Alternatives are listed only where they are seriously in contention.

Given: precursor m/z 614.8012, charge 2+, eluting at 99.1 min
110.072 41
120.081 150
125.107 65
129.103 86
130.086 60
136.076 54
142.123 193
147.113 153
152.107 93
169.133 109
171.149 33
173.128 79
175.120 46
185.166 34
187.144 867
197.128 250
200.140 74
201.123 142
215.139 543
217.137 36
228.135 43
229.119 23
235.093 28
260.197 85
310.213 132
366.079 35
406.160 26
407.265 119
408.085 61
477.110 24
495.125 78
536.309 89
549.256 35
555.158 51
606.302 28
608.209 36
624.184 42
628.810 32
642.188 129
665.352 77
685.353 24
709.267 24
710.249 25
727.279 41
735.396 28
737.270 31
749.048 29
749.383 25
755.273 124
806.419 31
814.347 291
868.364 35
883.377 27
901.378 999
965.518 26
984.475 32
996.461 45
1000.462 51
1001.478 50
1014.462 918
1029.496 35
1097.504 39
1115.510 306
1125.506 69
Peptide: LTLSC[+45.9877]EEFIK, probability 99%
Calculated monoisotopic mass: 1227.5879 Da | Precursor error: -0.1 ppm | Matched intensity: 75% | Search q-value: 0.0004 | Protein match: Persulfide dioxygenase ETHE1, mitochondrial (Ethe1, A6J903) | Position in protein: 215-224 | Order taken from the database: none
Fragment annotation: imm. F = 120.08, y1-H2O = 129.10, y1-NH3 = 130.09, y1 = 147.11, internal-LS-CO = 173.13, a2 = 187.14, b2-H2O = 197.13, internal-LS = 201.12, b2 = 215.14, y2 = 260.20, b3-H2O = 310.21, internal-SC[+45.9877]E = 366.08, internal-EEF = 406.16, y3 = 407.27, internal-SC[+45.9877]EE = 495.13, y4 = 536.31, y9-H2O^2 = 549.26, internal-C[+45.9877]EEF = 555.16, y5 = 665.35, y6 = 814.35, y7-H2O = 883.38, y7 = 901.38, y8-H2O = 996.46, y8 = 1014.46, y9-H2O = 1097.50, y9 = 1115.51

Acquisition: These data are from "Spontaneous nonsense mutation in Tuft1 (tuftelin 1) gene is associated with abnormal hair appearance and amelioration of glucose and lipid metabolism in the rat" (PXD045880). Organism(s): Rattus norvegicus. Sample details: strain: BXH6 recombinant inbred; material: liver; genotype: wild type. Proteolysis: trypsin. Measured on Orbitrap Exploris 480 (HCD).